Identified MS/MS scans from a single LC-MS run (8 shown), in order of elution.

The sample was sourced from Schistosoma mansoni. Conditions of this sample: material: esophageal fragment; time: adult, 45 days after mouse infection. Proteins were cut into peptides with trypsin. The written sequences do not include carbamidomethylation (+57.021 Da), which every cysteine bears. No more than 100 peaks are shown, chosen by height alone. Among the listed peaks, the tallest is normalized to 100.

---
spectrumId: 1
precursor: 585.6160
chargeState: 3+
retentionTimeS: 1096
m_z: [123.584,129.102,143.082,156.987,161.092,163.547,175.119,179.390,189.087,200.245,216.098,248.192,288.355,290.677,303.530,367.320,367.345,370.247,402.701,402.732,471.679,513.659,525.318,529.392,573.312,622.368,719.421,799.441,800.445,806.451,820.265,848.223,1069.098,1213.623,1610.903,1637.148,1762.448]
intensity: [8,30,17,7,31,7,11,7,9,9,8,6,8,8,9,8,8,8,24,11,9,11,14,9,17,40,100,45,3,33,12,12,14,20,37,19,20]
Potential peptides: {"TSSSNEQNTSPPHQIK": "very likely"}
Error: +1.7 ppm | Protein's organism: Schistosoma mansoni | Measured neutral mass: 1753.826 Da | Residues the ladder does not order: T1-S2, S3-T9, H13-K16
Peak annotations: 129.102 = y1-H2O | 161.092 = a2 | 189.087 = b2 | 370.247 = y3-H2O | 525.318 = y4 | 573.312 = int. PPHQI | 622.368 = y5 | 719.421 = y6 | 806.451 = y7

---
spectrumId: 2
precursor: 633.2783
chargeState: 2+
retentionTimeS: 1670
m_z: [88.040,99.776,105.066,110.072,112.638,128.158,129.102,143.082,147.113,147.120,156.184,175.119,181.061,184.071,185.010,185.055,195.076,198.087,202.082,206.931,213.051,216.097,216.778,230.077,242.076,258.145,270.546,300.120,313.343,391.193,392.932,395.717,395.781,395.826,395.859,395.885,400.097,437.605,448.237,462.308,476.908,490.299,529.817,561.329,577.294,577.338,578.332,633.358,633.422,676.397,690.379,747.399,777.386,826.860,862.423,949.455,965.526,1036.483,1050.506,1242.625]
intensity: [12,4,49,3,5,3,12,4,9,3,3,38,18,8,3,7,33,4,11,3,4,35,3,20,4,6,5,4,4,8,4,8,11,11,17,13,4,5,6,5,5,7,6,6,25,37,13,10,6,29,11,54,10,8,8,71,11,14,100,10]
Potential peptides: {"NDSGDSELDSVK": "near certain"}
Error: +0.1 ppm | Protein's organism: Schistosoma mansoni | Measured neutral mass: 1264.542 Da | Residues the ladder does not order: N1-D2, G4-D5, D9-V11
Peak annotations: 88.040 = immonium D | 129.102 = y1-H2O | 147.113 = y1 | 202.082 = a2 | 213.051 = b2-NH3 | 230.077 = b2 | 448.237 = y4 | 561.329 = y5 | 690.379 = y6 | 777.386 = y7 | 949.455 = y9 | 1036.483 = y10

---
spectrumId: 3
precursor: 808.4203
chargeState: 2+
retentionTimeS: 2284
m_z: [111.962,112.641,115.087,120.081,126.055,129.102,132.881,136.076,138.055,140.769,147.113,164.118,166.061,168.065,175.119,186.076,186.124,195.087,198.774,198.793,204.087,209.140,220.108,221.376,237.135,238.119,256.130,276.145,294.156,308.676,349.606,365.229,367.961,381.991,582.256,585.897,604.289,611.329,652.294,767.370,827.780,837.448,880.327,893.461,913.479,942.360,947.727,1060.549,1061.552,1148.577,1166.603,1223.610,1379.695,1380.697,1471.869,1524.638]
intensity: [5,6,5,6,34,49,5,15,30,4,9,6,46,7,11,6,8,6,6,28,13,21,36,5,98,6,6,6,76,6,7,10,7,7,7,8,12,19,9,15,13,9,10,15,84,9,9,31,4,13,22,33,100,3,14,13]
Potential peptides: {"VHGVYFPGTYYGKK": "very likely"}
Error: +4.1 ppm | Protein's organism: Schistosoma mansoni | Measured neutral mass: 1614.826 Da | Residues the ladder does not order: V1-H2, P7-K13
Peak annotations: 120.081 = immonium F | 129.102 = y1-H2O | 136.076 = immonium Y | 147.113 = y1 | 186.124 = int. GK | 195.087 = int. HG | 209.140 = a2 | 237.135 = b2 | 238.119 = int. PGT-H2O | 256.130 = int. PGT | 276.145 = b3-H2O | 294.156 = b3 | 582.256 = int. PGTYY | 913.479 = y8 | 1060.549 = y9 | 1061.552 = y9 M+1 | 1223.610 = y10 | 1379.695 = y12 | 1380.697 = y12 M+1

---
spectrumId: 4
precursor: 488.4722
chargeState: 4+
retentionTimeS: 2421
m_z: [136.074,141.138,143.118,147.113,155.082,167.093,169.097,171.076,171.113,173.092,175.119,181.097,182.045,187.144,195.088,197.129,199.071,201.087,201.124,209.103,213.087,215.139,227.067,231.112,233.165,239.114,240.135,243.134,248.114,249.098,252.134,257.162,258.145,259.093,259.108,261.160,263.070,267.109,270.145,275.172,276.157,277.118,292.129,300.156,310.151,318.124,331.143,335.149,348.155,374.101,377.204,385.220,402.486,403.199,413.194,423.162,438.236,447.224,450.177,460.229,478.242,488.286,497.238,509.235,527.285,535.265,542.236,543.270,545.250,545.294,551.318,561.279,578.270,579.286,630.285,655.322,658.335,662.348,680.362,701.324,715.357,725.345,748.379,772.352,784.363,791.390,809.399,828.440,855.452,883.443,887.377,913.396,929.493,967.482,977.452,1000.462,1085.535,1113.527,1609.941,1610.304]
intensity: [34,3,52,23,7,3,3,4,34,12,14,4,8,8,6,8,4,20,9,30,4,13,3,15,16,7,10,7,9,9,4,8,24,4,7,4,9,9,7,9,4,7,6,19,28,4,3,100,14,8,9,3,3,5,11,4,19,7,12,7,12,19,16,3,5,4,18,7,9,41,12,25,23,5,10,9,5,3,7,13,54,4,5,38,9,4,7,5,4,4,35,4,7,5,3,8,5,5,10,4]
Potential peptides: {"VAEFLEDM(+15.99)IDGHKDCR": "near certain"}
Error: -0.7 ppm | Protein's organism: Schistosoma mansoni | Measured neutral mass: 1949.860 Da | Residues the ladder does not order: V1-A2, L5-M8
Peak annotations: 143.118 = a2 | 171.113 = b2 | 175.119 = y1 | 239.114 = y5+++ | 300.156 = b3 | 318.124 = y2-NH3 | 335.149 = y2 | 348.155 = int. AEF | 447.224 = b4 | 450.177 = y3 | 578.270 = y4 | 772.352 = y6 | 887.377 = y7 | 1000.462 = y8
Another precursor seems to contribute: FQHEIEELYQK (3+), giving 147.113 = y1 | 275.172 = y2 | 413.194 = b3 | 438.236 = y3 | 542.236 = b4 | 551.318 = y4 | 655.322 = b5 | 680.362 = y5 | 784.363 = b6 | 809.399 = y6

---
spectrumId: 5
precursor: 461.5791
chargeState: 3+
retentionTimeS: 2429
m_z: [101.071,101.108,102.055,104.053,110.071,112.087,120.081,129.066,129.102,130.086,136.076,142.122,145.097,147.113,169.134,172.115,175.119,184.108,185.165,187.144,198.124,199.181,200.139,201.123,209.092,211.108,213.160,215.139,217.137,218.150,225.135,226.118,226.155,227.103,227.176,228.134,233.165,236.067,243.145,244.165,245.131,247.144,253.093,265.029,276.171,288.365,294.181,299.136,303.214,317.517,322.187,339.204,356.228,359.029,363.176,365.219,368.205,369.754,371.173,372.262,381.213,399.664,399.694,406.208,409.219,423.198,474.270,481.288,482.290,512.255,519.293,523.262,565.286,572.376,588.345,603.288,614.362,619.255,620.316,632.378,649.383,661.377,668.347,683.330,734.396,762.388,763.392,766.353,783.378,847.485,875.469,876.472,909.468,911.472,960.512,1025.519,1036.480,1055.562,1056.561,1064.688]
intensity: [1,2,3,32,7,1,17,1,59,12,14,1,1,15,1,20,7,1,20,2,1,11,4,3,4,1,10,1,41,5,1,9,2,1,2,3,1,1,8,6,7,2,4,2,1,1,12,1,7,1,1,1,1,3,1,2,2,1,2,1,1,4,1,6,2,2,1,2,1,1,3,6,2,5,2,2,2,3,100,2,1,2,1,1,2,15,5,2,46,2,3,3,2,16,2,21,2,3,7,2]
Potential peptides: {"MLINKYPNSFR": "near certain"}
Error: -1.6 ppm | Protein's organism: Schistosoma mansoni | Measured neutral mass: 1381.715 Da | Residues the ladder does not order: M1-L2
Peak annotations: 101.108 = immonium K | 104.053 = immonium M | 112.087 = immonium R-NH3 | 120.081 = immonium F | 136.076 = immonium Y | 175.119 = y1 | 199.181 = int. LI-CO | 200.139 = int. IN-CO | 217.137 = a2 | 227.176 = int. LI | 228.134 = int. IN | 243.145 = int. NK | 245.131 = b2 | 299.136 = int. PNS | 322.187 = y2 | 356.228 = int. INK | 406.208 = int. NKY | 409.219 = y3 | 519.293 = int. INKY | 523.262 = y4 | 603.288 = y5-NH3 | 620.316 = y5 | 766.353 = y6-NH3 | 783.378 = y6 | 911.472 = y7 | 1025.519 = y8

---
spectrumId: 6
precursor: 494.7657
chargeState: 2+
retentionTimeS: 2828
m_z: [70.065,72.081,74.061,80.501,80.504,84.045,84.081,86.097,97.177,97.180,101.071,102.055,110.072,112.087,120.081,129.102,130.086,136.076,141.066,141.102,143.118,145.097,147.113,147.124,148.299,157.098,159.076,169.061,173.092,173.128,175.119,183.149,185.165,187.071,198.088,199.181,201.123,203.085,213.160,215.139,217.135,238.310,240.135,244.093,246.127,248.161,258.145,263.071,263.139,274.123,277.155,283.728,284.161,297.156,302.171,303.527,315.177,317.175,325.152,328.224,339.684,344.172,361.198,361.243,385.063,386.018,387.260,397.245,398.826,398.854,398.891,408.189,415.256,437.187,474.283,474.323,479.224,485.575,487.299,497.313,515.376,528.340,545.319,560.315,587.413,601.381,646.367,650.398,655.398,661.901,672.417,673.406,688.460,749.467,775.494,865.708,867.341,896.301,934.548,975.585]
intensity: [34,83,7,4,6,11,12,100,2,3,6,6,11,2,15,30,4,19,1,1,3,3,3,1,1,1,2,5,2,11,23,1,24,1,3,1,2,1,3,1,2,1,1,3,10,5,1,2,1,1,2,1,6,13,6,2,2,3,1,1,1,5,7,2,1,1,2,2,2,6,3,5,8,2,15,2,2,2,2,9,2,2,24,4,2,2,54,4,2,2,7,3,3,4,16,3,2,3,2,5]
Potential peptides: {"EGGVTALWR": "near certain"}
Error: +3.1 ppm | Protein's organism: Schistosoma mansoni | Measured neutral mass: 987.517 Da | Residues the ladder does not order: E1-G2
Peak annotations: 72.081 = immonium V | 74.061 = immonium T | 84.045 = immonium E-H2O | 86.097 = immonium L/I | 102.055 = a1 | 112.087 = immonium R-NH3 | 129.102 = int. GV-CO | 145.097 = int. TA-CO | 157.098 = int. GV | 159.076 = a2 | 169.061 = b2-H2O | 173.092 = int. TA | 173.128 = int. VT-CO | 175.119 = y1 | 187.071 = b2 | 201.123 = int. VT | 240.135 = int. GVT-H2O | 244.093 = b3 | 258.145 = int. GVT | 315.177 = y5-NH3++ | 325.152 = b4-H2O | 344.172 = y2-NH3 | 361.198 = y2 | 474.283 = y3 | 545.319 = y4 | 646.367 = y5

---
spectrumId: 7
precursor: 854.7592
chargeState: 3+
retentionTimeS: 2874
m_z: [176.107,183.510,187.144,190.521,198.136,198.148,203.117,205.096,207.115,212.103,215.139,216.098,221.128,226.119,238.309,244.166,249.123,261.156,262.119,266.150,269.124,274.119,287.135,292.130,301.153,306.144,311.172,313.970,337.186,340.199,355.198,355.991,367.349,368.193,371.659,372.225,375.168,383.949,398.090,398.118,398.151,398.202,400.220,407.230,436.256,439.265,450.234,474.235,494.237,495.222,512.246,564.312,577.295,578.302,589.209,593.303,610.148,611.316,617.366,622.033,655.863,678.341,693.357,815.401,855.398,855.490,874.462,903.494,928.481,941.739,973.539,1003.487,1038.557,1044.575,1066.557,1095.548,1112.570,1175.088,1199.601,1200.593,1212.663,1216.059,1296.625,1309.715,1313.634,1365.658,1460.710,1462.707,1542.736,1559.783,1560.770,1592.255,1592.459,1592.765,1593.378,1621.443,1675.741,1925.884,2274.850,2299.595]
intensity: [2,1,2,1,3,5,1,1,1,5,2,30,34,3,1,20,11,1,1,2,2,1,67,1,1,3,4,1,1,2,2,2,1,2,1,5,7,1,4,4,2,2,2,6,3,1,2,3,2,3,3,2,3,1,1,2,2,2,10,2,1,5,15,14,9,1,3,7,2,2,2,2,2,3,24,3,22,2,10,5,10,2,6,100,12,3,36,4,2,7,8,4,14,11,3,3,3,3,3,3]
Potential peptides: {"TFGSVGSGPNVVFNSPSIHTNTTNK": "near certain"}
Error: +1.8 ppm | Protein's organism: Schistosoma mansoni | Measured neutral mass: 2561.256 Da | Residues the ladder does not order: T1-F2, S4-V11, P16-S17, N21-T23, N24-K25
Peak annotations: 221.128 = a2 | 249.123 = b2 | 261.156 = y2 | 269.124 = int. GPN | 274.119 = int. FGS-H2O | 292.130 = int. FGS | 301.153 = int. GSVG | 306.144 = b3 | 311.172 = int. PNV | 368.193 = int. GPNV | 375.168 = b4-H2O | 474.235 = b5-H2O | 577.295 = y5 | 578.302 = y5 M+1 | 678.341 = y6 | 815.401 = y7 | 928.481 = y8 | 1003.487 = b11 | 1095.548 = y10-NH3 | 1112.570 = y10 | 1199.601 = y11 | 1296.625 = y12-NH3 | 1313.634 = y12 | 1460.710 = y13 | 1559.783 = y14
Another precursor seems to contribute: TNAIPPAAVQEPIYPK (2+), giving 216.098 = b2 | 244.166 = y2 | 287.135 = b3 | 400.220 = b4 | 407.230 = y3 | 617.366 = y5 | 874.462 = y7 | 973.539 = y8 | 1044.575 = y9 | 1212.663 = y11 | 1309.715 = y12

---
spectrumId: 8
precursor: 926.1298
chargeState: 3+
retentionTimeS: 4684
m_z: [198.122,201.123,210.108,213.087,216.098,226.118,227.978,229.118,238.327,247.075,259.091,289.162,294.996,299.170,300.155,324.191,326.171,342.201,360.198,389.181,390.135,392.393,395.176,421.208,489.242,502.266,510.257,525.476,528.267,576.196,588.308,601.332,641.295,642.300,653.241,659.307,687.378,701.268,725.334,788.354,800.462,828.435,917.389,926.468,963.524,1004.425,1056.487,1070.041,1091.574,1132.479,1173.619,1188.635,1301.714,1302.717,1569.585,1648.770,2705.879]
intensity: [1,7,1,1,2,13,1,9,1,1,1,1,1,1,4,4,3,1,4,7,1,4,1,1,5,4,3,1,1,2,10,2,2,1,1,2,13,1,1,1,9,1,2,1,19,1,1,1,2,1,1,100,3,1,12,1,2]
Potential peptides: {"EVLADMEESQLETLPQYLVVEANR": "near certain"}
Error: +1.4 ppm | Protein's organism: Schistosoma mansoni | Measured neutral mass: 2775.368 Da | Residues the ladder does not order: E1-V2, A4-D5, L11-T13, N23-R24
Peak annotations: 198.122 = int. PQ-CO | 201.123 = a2 | 216.098 = int. SQ | 226.118 = int. PQ | 229.118 = b2 | 247.075 = int. DM | 259.091 = int. EE | 289.162 = y2 | 300.155 = int. LAD | 324.191 = b3-H2O | 342.201 = b3 | 360.198 = y3 | 389.181 = int. PQY | 390.135 = int. MEE | 489.242 = y4 | 502.266 = int. LPQY | 510.257 = b5-H2O | 528.267 = b5 | 588.308 = y5 | 601.332 = int. PQYLV | 641.295 = b6-H2O | 642.300 = b6-H2O M+1 | 659.307 = b6 | 687.378 = y6 | 788.354 = b7 | 800.462 = y7 | 917.389 = b8 | 963.524 = y8 | 1004.425 = b9 | 1091.574 = y9 | 1132.479 = b10 | 1188.635 = y10 | 1301.714 = y11 | 1302.717 = y11 M+1